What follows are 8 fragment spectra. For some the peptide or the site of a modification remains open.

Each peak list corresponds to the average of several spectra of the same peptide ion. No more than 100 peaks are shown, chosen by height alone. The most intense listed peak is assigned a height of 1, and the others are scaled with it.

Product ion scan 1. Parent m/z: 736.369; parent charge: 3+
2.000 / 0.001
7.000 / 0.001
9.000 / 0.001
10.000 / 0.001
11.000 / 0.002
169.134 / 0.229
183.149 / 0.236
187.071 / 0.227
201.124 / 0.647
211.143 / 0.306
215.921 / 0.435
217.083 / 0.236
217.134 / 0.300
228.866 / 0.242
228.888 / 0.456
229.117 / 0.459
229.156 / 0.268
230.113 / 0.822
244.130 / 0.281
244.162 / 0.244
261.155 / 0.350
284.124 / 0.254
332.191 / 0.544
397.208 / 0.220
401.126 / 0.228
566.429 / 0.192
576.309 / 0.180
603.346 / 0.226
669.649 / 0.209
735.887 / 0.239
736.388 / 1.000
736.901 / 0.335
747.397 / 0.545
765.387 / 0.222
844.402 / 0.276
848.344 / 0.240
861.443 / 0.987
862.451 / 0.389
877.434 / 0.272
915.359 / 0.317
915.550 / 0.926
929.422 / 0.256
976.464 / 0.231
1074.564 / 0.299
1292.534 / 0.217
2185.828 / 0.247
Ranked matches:
  IDSDTLGLNGFNVNGSGTIANK (very likely)
Peak assignments:
201.12: a2
229.12: b2
244.13: y2-NH3
261.16: y2
332.19: y3
603.35: y6
747.40: y8
861.44: y9
862.45: y9 13C

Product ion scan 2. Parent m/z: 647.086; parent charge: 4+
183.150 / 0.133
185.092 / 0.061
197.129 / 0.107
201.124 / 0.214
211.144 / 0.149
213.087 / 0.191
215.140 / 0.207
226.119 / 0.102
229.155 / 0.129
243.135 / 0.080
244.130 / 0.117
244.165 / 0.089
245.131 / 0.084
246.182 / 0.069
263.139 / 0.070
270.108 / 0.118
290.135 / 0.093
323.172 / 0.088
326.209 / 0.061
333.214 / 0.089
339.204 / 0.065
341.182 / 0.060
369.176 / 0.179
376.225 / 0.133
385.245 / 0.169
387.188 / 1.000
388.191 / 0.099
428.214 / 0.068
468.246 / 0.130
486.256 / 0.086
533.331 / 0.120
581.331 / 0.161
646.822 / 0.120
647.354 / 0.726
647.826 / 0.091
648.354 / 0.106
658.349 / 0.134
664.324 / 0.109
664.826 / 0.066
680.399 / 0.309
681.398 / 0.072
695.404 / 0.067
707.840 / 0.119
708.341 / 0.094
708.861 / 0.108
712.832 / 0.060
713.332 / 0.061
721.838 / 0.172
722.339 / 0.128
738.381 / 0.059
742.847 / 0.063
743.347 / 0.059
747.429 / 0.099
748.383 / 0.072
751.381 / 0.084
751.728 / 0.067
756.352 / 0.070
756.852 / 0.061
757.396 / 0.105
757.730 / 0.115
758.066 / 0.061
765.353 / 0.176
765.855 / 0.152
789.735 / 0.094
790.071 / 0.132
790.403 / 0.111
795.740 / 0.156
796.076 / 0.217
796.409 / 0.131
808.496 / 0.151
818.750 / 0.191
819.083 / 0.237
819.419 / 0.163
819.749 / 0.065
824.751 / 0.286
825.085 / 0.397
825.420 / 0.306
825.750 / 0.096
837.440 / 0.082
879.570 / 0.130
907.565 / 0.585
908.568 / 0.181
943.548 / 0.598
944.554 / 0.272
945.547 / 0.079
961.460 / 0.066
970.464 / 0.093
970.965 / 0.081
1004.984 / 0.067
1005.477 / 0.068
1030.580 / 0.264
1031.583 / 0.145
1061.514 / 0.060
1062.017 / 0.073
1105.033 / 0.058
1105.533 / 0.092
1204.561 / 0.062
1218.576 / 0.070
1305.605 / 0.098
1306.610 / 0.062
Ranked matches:
  ISN[Deamidated]GEGVERVFQTHSPVVDSISVK (very likely)
Peak assignments:
201.12: b2
215.14: y4-NH3++
229.16: y2-NH3
246.18: y2
333.21: y3
533.33: y5
747.43: y7
757.40: y21+++
757.73: y21+++ 13C
758.07: y21+++ 13C2
795.74: y22+++
796.08: y22+++ 13C
796.41: y22+++ 13C2
824.75: y23+++
825.09: y23+++ 13C
825.42: y23+++ 13C2
825.75: y23+++ 13C3
943.55: y9
944.55: y9 13C
945.55: y9 13C2
1030.58: y10
1031.58: y10 13C
1061.51: b20-H2O++
1062.02: b20-H2O++ 13C

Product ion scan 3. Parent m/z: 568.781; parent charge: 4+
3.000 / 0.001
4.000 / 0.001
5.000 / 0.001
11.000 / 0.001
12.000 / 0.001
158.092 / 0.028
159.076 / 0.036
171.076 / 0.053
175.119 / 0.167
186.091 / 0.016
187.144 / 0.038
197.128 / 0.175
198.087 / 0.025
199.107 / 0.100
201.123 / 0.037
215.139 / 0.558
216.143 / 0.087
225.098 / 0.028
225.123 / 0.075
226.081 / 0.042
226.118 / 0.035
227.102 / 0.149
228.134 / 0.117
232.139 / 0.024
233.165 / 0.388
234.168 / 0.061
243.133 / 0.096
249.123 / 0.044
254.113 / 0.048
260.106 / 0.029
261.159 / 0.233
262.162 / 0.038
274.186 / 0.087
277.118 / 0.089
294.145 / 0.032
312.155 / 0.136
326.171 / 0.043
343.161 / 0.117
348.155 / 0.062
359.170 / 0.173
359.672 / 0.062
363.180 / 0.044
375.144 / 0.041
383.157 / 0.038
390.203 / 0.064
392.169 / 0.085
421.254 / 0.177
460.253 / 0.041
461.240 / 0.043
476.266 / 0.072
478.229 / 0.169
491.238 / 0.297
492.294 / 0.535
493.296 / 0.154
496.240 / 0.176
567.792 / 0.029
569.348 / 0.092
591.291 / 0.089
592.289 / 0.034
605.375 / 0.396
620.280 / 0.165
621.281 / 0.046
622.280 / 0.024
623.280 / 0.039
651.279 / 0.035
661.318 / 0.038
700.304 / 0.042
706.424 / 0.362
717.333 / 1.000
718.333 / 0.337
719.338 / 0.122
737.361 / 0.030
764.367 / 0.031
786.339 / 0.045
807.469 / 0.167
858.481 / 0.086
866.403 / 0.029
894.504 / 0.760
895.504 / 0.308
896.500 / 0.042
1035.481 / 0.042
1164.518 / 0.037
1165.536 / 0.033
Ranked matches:
  IFEAAELSHQTNTLPEVC[Carbamidomethyl]GR (near certain)
Peak assignments:
158.09: y1-NH3
175.12: y1
232.14: y2
233.17: a2
234.17: a2 13C
261.16: b2
262.16: b2 13C
326.17: internal PEV
348.16: internal FEA
359.17: y6++
359.67: y6++ 13C
375.14: y3-NH3
390.20: b3
392.17: y3
461.24: b4
491.24: y4
620.28: y5
621.28: y5 13C
622.28: y5 13C2
661.32: b6
700.30: y6-NH3
717.33: y6
718.33: y6 13C
719.34: y6 13C2

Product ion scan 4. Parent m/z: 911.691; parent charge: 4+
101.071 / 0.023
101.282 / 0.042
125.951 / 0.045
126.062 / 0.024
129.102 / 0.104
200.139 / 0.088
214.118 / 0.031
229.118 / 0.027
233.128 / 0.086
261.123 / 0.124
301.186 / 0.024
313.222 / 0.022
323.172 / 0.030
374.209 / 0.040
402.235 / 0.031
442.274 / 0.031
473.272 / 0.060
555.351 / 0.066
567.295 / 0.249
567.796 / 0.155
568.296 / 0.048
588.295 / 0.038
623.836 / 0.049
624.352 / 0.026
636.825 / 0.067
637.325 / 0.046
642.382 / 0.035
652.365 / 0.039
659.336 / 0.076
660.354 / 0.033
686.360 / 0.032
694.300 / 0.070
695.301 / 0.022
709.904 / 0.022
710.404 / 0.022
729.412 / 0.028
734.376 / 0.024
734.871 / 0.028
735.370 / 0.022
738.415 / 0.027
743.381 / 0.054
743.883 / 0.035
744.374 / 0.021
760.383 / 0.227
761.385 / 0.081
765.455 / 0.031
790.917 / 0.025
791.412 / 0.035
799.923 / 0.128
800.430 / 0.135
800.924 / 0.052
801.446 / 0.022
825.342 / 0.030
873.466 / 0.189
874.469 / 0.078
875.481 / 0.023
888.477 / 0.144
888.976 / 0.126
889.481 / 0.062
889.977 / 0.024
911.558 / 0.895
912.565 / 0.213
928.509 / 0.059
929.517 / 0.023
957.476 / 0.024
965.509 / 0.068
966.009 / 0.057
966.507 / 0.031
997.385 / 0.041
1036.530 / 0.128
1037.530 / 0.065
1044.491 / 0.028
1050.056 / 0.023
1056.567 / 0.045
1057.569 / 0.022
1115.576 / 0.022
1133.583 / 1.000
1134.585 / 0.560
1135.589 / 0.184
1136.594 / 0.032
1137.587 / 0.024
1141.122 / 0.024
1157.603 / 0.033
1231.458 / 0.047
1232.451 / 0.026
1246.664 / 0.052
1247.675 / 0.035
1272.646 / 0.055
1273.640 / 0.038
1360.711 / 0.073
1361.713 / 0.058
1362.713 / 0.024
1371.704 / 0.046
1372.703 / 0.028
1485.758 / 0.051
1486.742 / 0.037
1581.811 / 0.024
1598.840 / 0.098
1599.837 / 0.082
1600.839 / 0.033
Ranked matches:
  IIAVGHQHHLNVVGWNPGPALSVSM[Oxidation]GDM[Oxidation]PDDGYK (likely)
  IIAVGHQHHLNVVGWNPGP[Oxidation]ALSVSM[Oxidation]GDMPDDGYK (long shot)
The fragments leave the site open.
Peak assignments for the leading candidate:
101.07: immonium Q
129.10: y1-H2O
694.30: y6
695.30: y6 13C
709.90: b13++
710.40: b13++ 13C
729.41: b14-H2O++
738.42: b14++
888.48: b16++
888.98: b16++ 13C
889.48: b16++ 13C2
889.98: b16++ 13C3
965.51: b18++
966.01: b18++ 13C
966.51: b18++ 13C2

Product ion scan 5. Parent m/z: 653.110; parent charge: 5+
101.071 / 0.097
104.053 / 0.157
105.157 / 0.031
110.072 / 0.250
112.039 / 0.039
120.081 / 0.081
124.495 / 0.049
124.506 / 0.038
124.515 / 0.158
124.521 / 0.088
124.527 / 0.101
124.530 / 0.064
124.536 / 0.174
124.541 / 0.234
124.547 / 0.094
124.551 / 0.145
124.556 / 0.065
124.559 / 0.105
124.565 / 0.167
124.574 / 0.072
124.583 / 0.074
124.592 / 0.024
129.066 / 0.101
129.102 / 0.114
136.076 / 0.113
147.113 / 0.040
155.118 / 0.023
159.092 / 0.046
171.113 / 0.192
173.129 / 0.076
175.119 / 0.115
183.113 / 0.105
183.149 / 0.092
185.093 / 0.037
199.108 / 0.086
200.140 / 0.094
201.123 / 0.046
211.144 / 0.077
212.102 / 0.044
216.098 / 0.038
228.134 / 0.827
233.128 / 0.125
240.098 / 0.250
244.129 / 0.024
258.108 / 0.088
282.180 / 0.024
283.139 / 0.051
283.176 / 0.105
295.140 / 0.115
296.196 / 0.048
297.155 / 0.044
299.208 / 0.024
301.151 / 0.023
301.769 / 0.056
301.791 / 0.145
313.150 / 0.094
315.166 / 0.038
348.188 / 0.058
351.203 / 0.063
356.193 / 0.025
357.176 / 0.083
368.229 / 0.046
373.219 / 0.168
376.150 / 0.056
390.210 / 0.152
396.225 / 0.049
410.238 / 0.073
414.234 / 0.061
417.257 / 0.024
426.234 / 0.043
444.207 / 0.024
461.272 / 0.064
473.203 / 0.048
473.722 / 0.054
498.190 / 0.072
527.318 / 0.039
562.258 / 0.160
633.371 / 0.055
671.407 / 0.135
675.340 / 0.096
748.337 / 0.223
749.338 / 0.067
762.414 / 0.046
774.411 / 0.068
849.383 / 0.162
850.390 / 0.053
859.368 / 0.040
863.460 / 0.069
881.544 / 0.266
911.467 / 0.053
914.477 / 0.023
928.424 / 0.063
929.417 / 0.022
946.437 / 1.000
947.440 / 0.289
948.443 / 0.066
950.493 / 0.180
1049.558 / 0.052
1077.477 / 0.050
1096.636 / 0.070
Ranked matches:
  IGGVSLPPYDSLN[Deamidated]LGAHC[Carbamidomethyl]GDNPDHVEENRK (toss-up)
  IGGVSLPPYDSLNLGAHC[Carbamidomethyl]GDN[Deamidated]PDHVEENRK (long shot)
The fragments leave the site open.
Peak assignments for the leading candidate:
110.07: immonium H
129.10: y1-H2O
136.08: immonium Y
147.11: y1
171.11: b2
200.14: a3
228.13: b3
244.13: internal GVS
301.15: internal GGVS
357.18: internal N[Deamidated]LGA
376.15: internal PYD
396.23: b5-H2O
414.23: b5
417.26: y3
473.20: internal PPYD
527.32: b6
675.34: y5
774.41: y6
911.47: y7

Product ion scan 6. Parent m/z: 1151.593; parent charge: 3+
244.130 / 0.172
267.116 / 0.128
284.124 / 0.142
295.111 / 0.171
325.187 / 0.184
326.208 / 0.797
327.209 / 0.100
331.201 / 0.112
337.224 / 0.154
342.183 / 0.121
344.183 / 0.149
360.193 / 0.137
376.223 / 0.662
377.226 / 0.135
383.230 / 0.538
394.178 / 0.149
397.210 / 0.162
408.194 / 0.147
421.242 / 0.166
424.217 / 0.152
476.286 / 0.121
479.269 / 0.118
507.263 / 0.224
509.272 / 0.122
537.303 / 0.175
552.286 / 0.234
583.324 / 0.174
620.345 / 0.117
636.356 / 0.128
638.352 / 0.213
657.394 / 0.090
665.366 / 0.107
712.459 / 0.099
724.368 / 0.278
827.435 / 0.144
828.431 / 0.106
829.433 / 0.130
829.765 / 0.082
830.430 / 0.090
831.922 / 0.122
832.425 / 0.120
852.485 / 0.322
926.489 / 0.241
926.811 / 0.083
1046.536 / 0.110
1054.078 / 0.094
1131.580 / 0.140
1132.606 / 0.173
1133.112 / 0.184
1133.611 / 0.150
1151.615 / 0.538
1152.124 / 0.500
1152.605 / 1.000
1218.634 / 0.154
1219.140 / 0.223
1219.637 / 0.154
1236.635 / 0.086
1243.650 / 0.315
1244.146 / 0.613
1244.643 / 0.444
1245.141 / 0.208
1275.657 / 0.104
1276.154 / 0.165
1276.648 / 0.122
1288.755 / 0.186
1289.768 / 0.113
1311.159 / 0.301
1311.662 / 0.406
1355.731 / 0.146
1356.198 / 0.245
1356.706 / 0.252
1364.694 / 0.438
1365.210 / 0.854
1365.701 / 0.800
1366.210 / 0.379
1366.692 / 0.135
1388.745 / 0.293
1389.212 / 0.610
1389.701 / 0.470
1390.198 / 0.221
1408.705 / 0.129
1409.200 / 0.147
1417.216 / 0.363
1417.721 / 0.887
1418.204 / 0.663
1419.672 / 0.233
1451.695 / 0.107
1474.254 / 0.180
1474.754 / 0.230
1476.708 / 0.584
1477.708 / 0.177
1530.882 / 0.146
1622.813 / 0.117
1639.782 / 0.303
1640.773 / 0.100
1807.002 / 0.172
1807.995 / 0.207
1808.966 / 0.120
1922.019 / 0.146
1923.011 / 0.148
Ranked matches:
  IVYMLGPENGDASALDFELEYVASRPLLLEK (very likely)
Peak assignments:
376.22: b3
377.23: b3 13C
479.27: a4
507.26: b4
620.35: b5
712.46: y6
1132.61: y20++
1133.11: y20++ 13C
1133.61: y20++ 13C2
1218.63: y22++
1219.14: y22++ 13C
1219.64: y22++ 13C2
1275.66: y23++
1276.15: y23++ 13C
1276.65: y23++ 13C2
1288.76: y11
1289.77: y11 13C
1408.71: y26-NH3++
1409.20: y26-NH3++ 13C
1417.22: y26++
1417.72: y26++ 13C
1418.20: y26++ 13C2
1419.67: b26++
1530.88: y13
1807.00: y15
1808.00: y15 13C
1922.02: y16
1923.01: y16 13C

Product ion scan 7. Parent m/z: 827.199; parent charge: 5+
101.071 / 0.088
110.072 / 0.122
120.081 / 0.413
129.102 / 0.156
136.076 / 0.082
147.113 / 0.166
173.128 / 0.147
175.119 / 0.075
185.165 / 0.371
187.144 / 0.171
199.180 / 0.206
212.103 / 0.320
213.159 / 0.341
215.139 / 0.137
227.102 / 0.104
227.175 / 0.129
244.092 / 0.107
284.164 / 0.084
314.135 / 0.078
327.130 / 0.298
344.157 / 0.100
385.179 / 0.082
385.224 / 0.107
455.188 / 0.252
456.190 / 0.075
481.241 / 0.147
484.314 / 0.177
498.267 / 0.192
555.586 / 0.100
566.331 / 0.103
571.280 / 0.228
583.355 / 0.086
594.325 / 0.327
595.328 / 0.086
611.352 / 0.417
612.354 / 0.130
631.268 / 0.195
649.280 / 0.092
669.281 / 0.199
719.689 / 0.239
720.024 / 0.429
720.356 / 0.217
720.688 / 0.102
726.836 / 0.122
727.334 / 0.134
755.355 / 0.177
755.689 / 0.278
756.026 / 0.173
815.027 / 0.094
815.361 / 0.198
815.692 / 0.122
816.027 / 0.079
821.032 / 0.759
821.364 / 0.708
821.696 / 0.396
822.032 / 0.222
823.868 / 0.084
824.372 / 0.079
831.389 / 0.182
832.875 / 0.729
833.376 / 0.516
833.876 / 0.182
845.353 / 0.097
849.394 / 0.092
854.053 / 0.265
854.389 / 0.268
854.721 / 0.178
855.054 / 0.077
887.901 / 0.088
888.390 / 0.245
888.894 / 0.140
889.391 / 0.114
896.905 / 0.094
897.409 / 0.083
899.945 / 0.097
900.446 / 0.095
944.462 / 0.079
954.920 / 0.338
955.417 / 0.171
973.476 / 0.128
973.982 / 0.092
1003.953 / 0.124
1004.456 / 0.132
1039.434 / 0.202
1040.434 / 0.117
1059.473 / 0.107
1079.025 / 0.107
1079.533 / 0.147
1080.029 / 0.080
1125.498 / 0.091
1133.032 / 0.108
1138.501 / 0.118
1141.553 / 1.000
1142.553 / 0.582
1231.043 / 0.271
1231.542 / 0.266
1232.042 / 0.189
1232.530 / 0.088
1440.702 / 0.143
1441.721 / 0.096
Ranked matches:
  IINNGVPESSFTLSIVPNDQVDQPDSQVVGHC[Carbamidomethyl]ANDTHK (very likely)
Peak assignments:
101.07: immonium Q
110.07: immonium H
120.08: immonium F
129.10: y1-H2O
147.11: y1
185.17: internal IV-CO
187.14: internal TL-CO
199.18: a2
212.10: internal PN
213.16: internal IV
215.14: internal TL
227.10: internal PE
227.18: b2
244.09: internal DQ
314.14: internal PES
327.13: internal PND
385.18: internal NNGV
385.22: y3
455.19: internal PNDQ
456.19: internal PNDQ 13C
555.59: y15+++
583.36: a6
594.33: b6-NH3
595.33: b6-NH3 13C
611.35: b6
612.35: b6 13C
649.28: internal PESSFT
669.28: internal PNDQVD
726.84: y13++
727.33: y13++ 13C
821.03: y22+++
821.36: y22+++ 13C
821.70: y22+++ 13C2
822.03: y22+++ 13C3
823.87: y15-H2O++
824.37: y15-H2O++ 13C
832.88: y15++
833.38: y15++ 13C
833.88: y15++ 13C2
845.35: y7
854.05: y23+++
854.39: y23+++ 13C
854.72: y23+++ 13C2
855.05: y23+++ 13C3
887.90: y16-H2O++
888.39: y16-NH3++
888.89: y16-NH3++ 13C
889.39: y16-NH3++ 13C2
896.91: y16++
897.41: y16++ 13C
1003.95: y18++
1004.46: y18++ 13C
1039.43: y9
1040.43: y9 13C
1059.47: y19-NH3++
1125.50: y20++
1138.50: y10
1141.55: b11-NH3
1142.55: b11-NH3 13C
1231.04: y22++
1231.54: y22++ 13C
1232.04: y22++ 13C2
1232.53: y22++ 13C3

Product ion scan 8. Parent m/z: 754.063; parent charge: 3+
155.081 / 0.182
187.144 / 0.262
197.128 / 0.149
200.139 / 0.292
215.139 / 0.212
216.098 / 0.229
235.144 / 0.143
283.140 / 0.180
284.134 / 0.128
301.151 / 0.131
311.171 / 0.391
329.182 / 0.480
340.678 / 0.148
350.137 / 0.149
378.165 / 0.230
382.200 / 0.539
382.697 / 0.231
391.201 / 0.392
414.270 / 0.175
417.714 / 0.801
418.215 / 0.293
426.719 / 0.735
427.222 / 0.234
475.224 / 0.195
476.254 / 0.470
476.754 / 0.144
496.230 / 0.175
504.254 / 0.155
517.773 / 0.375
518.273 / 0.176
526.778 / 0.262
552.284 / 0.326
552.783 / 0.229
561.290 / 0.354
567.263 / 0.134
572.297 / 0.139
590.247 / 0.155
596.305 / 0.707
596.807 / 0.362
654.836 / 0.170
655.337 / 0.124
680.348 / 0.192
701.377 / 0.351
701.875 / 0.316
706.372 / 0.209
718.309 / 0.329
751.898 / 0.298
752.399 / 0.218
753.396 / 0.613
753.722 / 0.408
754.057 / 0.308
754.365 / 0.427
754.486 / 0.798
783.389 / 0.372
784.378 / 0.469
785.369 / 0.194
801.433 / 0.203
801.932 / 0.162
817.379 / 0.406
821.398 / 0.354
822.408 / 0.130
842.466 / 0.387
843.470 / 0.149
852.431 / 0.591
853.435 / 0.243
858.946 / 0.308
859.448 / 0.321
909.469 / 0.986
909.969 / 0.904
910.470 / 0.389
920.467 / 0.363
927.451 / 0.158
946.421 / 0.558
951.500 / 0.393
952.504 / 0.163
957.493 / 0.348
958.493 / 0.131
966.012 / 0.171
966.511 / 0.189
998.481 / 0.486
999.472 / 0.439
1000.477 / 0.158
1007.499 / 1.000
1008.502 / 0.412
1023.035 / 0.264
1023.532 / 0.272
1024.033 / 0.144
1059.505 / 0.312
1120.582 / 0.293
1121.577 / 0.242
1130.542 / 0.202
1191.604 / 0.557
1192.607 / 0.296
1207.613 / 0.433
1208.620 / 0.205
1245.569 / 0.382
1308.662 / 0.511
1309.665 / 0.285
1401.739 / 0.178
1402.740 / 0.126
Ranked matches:
  ITN[Deamidated]ITDVTPIPHN[Deamidated]GC[Carbamidomethyl]RPPKK (near certain)
Peak assignments:
187.14: a2
197.13: b2-H2O
215.14: b2
596.31: y10++
596.81: y10++ 13C
701.38: y12++
701.88: y12++ 13C
751.90: y13++
752.40: y13++ 13C
754.06: parent+++
801.43: y14++
801.93: y14++ 13C
842.47: y7
843.47: y7 13C
858.95: y15++
859.45: y15++ 13C
909.47: y16++
909.97: y16++ 13C
910.47: y16++ 13C2
957.49: y8
958.49: y8 13C
966.01: y17++
966.51: y17++ 13C
1191.60: y10
1192.61: y10 13C
1401.74: y12
1402.74: y12 13C

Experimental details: The biological material was derived from Escherichia coli. Which fragmentation method? HCD.